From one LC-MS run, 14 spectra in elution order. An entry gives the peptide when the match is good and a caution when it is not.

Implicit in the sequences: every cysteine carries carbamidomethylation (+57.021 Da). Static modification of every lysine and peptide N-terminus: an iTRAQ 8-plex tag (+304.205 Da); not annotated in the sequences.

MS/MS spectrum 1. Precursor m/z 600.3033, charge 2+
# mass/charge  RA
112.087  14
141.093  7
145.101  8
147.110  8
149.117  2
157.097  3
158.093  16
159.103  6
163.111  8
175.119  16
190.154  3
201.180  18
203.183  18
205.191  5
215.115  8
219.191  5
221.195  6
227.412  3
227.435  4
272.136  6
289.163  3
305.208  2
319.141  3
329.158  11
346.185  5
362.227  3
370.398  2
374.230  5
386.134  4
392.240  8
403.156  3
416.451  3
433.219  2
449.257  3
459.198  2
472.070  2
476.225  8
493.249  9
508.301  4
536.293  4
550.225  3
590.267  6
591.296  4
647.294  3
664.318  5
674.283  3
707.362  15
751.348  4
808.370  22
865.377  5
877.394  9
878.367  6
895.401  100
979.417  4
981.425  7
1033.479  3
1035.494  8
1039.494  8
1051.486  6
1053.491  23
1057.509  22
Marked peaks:
112.09 → immonium R-NH3
158.09 → y1-NH3
175.12 → y1
215.12 → y2-NH3
272.14 → y3-NH3
289.16 → y3
319.14 → internal GNF
329.16 → y4-NH3
346.19 → y4
392.24 → b1
476.23 → y5-NH3
493.25 → y5
508.30 → a3
536.29 → b3
590.27 → y6-NH3
591.30 → precursor-H2O++
647.29 → y7-NH3
664.32 → y7
707.36 → b5
751.35 → y8
808.37 → y9
ID: SGSGNFGGGR (confidence 99%)

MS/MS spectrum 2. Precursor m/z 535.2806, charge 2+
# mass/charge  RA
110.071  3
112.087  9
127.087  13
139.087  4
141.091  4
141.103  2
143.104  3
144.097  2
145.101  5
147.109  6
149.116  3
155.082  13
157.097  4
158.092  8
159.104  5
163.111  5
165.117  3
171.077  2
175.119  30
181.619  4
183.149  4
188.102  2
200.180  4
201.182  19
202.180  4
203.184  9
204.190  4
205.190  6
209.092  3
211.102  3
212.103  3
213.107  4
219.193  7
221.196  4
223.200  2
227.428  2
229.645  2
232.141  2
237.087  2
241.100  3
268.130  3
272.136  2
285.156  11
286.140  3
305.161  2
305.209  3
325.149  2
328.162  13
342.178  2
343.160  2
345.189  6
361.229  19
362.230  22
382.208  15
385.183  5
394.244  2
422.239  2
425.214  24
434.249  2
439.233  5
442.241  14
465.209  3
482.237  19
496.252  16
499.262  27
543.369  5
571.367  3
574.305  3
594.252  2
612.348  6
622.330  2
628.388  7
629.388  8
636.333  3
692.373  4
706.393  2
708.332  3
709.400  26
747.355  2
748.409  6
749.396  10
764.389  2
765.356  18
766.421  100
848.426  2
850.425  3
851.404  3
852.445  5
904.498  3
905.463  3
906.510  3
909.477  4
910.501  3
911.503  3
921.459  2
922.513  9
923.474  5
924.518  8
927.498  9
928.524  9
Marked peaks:
112.09 → immonium R-NH3
158.09 → y1-NH3
175.12 → y1
305.16 → y2-NH3
362.23 → b1
496.25 → y4
594.25 → y5-NH3
708.33 → y6
ID: GPDSSFR (confidence 70%)

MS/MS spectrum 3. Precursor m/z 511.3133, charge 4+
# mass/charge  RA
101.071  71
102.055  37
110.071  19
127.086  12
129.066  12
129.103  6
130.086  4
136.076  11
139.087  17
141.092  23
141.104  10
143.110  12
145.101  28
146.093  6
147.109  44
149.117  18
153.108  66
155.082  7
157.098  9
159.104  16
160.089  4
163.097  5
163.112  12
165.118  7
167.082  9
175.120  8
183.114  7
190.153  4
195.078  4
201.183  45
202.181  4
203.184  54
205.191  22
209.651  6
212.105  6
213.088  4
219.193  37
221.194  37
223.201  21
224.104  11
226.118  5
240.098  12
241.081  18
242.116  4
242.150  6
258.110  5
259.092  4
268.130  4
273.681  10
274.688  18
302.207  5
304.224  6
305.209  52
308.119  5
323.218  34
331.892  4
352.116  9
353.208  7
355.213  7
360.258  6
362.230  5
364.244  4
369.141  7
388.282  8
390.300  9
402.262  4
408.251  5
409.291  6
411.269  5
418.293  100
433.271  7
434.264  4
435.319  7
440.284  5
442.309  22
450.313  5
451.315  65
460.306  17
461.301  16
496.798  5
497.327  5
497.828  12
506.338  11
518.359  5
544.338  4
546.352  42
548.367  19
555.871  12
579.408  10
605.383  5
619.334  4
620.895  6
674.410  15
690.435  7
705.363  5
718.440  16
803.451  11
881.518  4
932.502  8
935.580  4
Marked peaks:
101.07 → immonium Q
102.06 → immonium E
305.21 → tag ion
390.30 → a1
418.29 → b1
442.31 → y2++
451.32 → y1
497.83 → y3-NH3++
506.34 → y3++
518.36 → a2
546.35 → b2
555.87 → y4++
674.41 → b3
803.45 → b4
932.50 → b5
ID: LQQEEVQKK (confidence 99%)

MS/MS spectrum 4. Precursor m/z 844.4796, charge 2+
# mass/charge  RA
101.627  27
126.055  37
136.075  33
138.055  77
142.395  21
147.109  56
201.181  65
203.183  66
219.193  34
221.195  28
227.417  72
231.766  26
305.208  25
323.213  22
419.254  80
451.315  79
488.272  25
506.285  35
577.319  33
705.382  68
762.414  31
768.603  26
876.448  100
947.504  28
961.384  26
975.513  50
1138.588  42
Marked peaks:
136.08 → immonium Y
419.25 → b1
451.32 → y1
488.27 → b2-H2O
506.29 → b2
577.32 → b3
705.38 → b4
762.41 → b5
876.45 → b6
975.51 → b7
1138.59 → b8
ID: NSAQGNVYVK (confidence 99%)

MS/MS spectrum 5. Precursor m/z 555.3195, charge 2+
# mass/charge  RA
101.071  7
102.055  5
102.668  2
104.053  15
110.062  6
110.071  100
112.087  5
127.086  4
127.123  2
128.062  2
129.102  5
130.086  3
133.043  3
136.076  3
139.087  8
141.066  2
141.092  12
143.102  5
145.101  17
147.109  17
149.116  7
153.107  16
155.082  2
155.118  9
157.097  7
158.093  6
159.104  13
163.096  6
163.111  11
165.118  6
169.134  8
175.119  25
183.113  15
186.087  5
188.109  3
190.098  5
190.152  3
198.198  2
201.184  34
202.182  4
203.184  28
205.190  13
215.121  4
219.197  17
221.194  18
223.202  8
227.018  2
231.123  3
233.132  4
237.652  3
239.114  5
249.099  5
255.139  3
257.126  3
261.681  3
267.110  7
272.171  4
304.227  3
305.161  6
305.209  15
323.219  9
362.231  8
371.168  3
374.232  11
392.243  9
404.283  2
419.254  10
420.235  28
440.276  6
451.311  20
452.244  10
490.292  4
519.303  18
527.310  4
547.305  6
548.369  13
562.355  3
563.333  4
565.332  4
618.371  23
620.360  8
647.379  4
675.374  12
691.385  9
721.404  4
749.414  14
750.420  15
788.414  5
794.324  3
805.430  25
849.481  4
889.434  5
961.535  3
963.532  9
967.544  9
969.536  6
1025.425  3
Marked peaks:
101.07 → immonium Q
112.09 → immonium R-NH3
158.09 → y1-NH3
175.12 → y1
305.16 → y2-NH3
419.25 → b1
490.29 → b2
547.31 → b3
563.33 → y4
620.36 → y5
647.38 → a4
675.37 → b4
691.39 → y6
ID: NAGQIFR (confidence 90%)

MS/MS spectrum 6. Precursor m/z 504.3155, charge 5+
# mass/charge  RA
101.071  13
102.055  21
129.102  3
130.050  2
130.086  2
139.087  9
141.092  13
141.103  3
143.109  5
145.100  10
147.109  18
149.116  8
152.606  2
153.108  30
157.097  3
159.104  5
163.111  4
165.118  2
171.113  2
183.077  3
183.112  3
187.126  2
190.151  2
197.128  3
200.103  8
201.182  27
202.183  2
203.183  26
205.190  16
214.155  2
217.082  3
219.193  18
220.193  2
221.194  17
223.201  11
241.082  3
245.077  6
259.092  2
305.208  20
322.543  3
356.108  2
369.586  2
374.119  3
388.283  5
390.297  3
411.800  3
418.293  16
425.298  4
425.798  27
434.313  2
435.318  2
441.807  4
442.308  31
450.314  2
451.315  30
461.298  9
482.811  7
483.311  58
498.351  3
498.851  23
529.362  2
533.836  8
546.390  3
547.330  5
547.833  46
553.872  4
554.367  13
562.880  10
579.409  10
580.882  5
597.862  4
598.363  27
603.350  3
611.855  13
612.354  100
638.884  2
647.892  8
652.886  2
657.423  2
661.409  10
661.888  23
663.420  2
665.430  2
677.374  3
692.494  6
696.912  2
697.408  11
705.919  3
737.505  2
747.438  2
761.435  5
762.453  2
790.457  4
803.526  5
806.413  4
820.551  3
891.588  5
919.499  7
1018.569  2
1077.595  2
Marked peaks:
101.07 → immonium Q
102.06 → immonium E
171.11 → internal VA
200.10 → internal AQ
217.08 → internal DE-CO
241.08 → internal EE-H2O
245.08 → internal DE
259.09 → internal EE
305.21 → tag ion
356.11 → internal DEE-H2O
374.12 → internal DEE
390.30 → a1
418.29 → b1
425.80 → b2++
442.31 → y2++
451.32 → y1
483.31 → b3++
498.85 → y3++
546.39 → internal LK
547.83 → b4++
554.37 → y4-NH3++
562.88 → y4++
603.35 → b5-H2O++
612.35 → b5++
652.89 → b6-H2O++
661.89 → b6++
677.37 → internal KDE
697.41 → b7++
761.44 → b8++
806.41 → internal KDEE
ID: LKDEEVAQLKK (confidence 99%)

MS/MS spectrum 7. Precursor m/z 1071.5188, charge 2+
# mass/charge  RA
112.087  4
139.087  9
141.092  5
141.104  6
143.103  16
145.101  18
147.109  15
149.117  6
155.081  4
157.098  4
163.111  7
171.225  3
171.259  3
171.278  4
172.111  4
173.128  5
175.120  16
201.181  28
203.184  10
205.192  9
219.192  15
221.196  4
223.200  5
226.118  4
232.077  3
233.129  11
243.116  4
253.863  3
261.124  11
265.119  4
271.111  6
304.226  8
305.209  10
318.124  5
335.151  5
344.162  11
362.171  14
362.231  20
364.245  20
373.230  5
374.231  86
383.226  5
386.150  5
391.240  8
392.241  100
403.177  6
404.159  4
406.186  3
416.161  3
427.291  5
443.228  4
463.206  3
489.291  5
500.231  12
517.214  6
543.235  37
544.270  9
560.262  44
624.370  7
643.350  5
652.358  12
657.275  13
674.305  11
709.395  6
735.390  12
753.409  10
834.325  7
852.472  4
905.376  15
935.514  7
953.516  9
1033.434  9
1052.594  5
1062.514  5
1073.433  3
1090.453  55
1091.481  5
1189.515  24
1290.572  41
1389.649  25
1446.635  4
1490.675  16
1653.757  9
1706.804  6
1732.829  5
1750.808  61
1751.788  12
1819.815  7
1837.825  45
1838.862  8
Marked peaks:
112.09 → immonium R-NH3
155.08 → internal PG
157.10 → internal VG
175.12 → y1
226.12 → internal PGA
232.08 → internal AC
233.13 → internal PY-CO
261.12 → internal PY
265.12 → internal YT
318.12 → y2-NH3
335.15 → y2
344.16 → internal PYT-H2O
362.17 → internal PYT
364.25 → a1
386.15 → internal PGAC
392.24 → b1
406.19 → y3
463.21 → y4
489.29 → b2
517.21 → y9++
543.24 → y5-NH3
560.26 → y5
624.37 → a3
652.36 → b3
657.28 → y6-NH3
674.31 → y6
735.39 → b4-H2O
753.41 → b4
834.33 → y7
852.47 → b5
905.38 → y8
935.51 → b6-H2O
953.52 → b6
1033.43 → y9
1052.59 → b7
1062.51 → precursor-H2O++
1073.43 → y10-NH3
1090.45 → y10
1189.52 → y11
1290.57 → y12
1389.65 → y13
1490.68 → y14
1653.76 → y15
1750.81 → y16
ID: SPYTVTVGQACNPGACR (confidence 99%)

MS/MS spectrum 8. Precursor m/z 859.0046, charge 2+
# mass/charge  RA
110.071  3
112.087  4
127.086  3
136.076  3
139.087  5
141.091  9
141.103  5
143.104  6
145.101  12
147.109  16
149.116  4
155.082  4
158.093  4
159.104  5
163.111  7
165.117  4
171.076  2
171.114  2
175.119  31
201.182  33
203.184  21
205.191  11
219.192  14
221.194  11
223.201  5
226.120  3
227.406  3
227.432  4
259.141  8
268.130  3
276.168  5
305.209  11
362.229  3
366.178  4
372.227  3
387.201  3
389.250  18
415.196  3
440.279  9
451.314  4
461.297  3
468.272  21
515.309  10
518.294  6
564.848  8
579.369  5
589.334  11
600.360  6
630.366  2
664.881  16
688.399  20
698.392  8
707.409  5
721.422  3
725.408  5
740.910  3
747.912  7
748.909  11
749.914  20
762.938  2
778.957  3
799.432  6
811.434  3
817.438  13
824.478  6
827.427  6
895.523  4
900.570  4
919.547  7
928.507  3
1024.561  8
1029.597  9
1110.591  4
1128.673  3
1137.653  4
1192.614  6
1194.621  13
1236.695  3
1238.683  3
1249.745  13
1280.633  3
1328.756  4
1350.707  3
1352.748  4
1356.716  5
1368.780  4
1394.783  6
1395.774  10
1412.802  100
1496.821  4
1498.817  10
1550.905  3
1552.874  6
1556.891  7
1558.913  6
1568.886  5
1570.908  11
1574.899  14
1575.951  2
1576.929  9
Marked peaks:
112.09 → immonium R-NH3
136.08 → immonium Y
158.09 → y1-NH3
175.12 → y1
259.14 → y2-NH3
276.17 → y2
305.21 → tag ion
372.23 → y3-NH3
389.25 → y3
440.28 → a1
468.27 → b1
518.29 → y4
564.85 → b4++
589.33 → y5
600.36 → b5++
664.88 → b6++
688.40 → y6
721.42 → b7++
762.94 → b8-H2O++
799.43 → y7-H2O
817.44 → y7
900.57 → b2
1128.67 → b4
1249.75 → y8
1328.76 → b6
ID: YKEVAELTR (confidence 99%)

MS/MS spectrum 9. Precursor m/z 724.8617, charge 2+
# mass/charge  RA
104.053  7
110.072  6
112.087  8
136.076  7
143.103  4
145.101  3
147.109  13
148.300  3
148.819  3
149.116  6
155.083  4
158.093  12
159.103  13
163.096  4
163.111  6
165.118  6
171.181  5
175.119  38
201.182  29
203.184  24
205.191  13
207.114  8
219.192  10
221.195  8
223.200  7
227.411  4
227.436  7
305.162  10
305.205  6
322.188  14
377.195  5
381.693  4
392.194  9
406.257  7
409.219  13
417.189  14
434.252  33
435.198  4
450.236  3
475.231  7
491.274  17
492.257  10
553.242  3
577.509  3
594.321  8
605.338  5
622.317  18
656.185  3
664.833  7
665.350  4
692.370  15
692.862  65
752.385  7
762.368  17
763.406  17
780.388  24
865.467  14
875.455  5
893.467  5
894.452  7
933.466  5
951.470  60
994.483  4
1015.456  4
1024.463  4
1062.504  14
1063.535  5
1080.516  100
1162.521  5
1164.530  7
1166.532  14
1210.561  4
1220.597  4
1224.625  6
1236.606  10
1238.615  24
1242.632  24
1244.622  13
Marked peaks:
104.05 → immonium M
112.09 → immonium R-NH3
158.09 → y1-NH3
175.12 → y1
305.16 → y2-NH3
322.19 → y2
392.19 → y3-NH3
406.26 → a1
409.22 → y3
434.25 → b1
491.27 → b2
492.26 → y4-CH4SO
594.32 → a3
605.34 → y5-CH4SO
622.32 → b3
692.37 → y6-CH4SO
692.86 → precursor-CH4SO++
762.37 → b5-H2O
763.41 → y7-CH4SO
780.39 → b5
875.46 → b6-H2O
893.47 → b6
894.45 → y8-CH4SO
951.47 → y9-CH4SO
1015.46 → y9
1063.54 → b8-CH4SO
ID: EGMASIM[Oxidation]SFR (confidence 99%)

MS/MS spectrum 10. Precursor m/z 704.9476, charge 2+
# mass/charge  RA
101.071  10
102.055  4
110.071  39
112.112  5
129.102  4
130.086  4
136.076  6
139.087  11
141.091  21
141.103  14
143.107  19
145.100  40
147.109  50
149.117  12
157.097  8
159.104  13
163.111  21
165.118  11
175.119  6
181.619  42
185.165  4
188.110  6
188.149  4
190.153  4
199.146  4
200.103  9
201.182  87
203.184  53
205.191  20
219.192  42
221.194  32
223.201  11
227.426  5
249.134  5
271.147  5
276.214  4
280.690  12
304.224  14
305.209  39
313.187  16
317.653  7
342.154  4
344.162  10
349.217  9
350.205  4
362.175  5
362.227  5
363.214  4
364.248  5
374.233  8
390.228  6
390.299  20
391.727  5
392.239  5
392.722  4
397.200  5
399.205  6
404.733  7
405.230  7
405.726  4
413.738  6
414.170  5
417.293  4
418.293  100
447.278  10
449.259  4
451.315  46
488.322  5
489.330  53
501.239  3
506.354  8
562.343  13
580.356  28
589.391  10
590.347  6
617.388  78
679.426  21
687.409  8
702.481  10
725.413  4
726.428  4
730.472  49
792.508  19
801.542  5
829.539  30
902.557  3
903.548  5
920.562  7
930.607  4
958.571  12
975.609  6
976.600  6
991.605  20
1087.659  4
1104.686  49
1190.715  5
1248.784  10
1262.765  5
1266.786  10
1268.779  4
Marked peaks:
101.07 → immonium Q
102.06 → immonium E
305.21 → tag ion
313.19 → internal AQL
390.30 → a1
418.29 → b1
451.32 → y1
489.33 → b2
562.34 → y2-H2O
580.36 → y2
589.39 → a3
617.39 → b3
679.43 → y3
702.48 → a4
730.47 → b4
792.51 → y4
801.54 → a5
829.54 → b5
902.56 → y5-H2O
903.55 → y5-NH3
920.56 → y5
958.57 → b6
991.61 → y6
ID: LAQLVEK (confidence 99%)

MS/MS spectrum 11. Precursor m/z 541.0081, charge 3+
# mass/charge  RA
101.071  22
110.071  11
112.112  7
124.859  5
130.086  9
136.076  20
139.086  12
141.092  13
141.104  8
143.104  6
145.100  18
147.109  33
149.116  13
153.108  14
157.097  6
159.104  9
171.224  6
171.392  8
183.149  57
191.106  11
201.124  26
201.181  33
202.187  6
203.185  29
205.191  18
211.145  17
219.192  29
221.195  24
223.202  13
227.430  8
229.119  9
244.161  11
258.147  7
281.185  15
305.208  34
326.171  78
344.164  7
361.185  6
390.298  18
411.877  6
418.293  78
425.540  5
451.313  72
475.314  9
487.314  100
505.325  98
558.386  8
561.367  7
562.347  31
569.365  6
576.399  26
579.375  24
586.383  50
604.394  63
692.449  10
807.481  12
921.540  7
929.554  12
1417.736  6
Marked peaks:
101.07 → immonium Q
305.21 → tag ion
326.17 → internal PID
390.30 → a1
418.29 → b1
451.31 → y1
487.31 → b2-H2O
505.33 → b2
562.35 → y2-NH3
576.40 → a3
579.38 → y2
586.38 → b3-H2O
604.39 → b3
692.45 → y3
807.48 → y4
929.55 → b6
ID: ISVPIDLQK (confidence 99%)

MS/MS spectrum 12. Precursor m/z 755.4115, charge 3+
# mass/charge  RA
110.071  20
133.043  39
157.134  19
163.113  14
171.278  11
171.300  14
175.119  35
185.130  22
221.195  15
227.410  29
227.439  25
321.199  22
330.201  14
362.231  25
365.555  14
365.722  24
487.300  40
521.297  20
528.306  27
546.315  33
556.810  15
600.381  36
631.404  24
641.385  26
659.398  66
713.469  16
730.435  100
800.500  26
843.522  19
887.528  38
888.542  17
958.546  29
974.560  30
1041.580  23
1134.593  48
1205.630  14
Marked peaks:
133.04 → immonium C(cam)
157.13 → internal IA-CO
175.12 → y1
185.13 → internal IA
362.23 → b1
487.30 → y4
528.31 → b3-H2O
546.32 → b3
600.38 → y5
631.40 → a4
641.39 → b4-H2O
659.40 → b4
713.47 → y6
730.44 → b5
800.50 → y7
843.52 → b6
887.53 → y8
958.55 → b7
974.56 → y9
1041.58 → b8-H2O
1134.59 → y10
1205.63 → y11
ID: GPSIALDTACSSSLLALQR (confidence 99%)

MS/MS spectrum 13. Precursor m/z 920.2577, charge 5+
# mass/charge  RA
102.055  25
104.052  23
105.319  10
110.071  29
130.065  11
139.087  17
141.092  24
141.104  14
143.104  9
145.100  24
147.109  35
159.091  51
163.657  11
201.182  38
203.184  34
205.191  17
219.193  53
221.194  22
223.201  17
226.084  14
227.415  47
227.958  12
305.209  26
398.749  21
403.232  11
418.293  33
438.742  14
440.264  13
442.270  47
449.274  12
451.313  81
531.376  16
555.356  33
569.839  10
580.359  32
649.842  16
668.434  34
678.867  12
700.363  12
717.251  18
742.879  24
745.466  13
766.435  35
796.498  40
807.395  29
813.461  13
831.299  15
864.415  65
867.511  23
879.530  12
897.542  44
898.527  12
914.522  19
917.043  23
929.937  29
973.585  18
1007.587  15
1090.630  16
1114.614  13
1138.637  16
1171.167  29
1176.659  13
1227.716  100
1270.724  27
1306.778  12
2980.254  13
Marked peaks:
102.06 → immonium E
104.05 → immonium M
110.07 → immonium H
159.09 → immonium W
305.21 → tag ion
398.75 → b4++
438.74 → y4-H2O++
440.26 → b5-H2O++
442.27 → b1
449.27 → b5++
451.31 → y1
555.36 → b2
569.84 → b8++
580.36 → y2
649.84 → b9++
668.43 → b3
742.88 → b11++
766.44 → y3
796.50 → b4
879.53 → b5-H2O
897.54 → b5
1138.64 → b8
ID: HLIQTPSGCGEQNM[Oxidation]IGM[Oxidation]TPTVIAVHYLDSTDQWEK (confidence 90%)

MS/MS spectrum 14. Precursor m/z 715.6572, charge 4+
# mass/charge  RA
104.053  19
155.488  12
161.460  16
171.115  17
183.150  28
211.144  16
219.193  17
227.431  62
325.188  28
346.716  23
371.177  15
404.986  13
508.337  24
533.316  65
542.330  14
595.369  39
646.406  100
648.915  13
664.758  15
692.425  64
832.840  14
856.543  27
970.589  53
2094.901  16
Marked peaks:
104.05 → immonium M
183.15 → internal LP-CO
211.14 → internal LP
325.19 → internal PIN
346.72 → y4++
371.18 → internal PLC
508.34 → y2
533.32 → b2
595.37 → y3
646.41 → b3
692.43 → y4
856.54 → b5
970.59 → b6
ID: LDLPINIVGLAPLCENMPSGK (confidence 90%)

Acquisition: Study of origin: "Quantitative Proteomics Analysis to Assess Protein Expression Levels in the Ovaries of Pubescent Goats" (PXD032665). The sample originates from Capra hircus. The study compares ovarian protein abundance between prepubertal and pubertal goats of an indigenous breed to find proteins linked to puberty onset. Left ovaries from three prepubertal and three pubertal goats were labelled with iTRAQ, pooled and analysed together by LC-MS/MS. Conditions of this sample: strain: Anhui white goat; material: ovary; itraq mix: prepubertal and pubertal ovaries. enzyme=trypsin. Instrument: Q Exactive HF.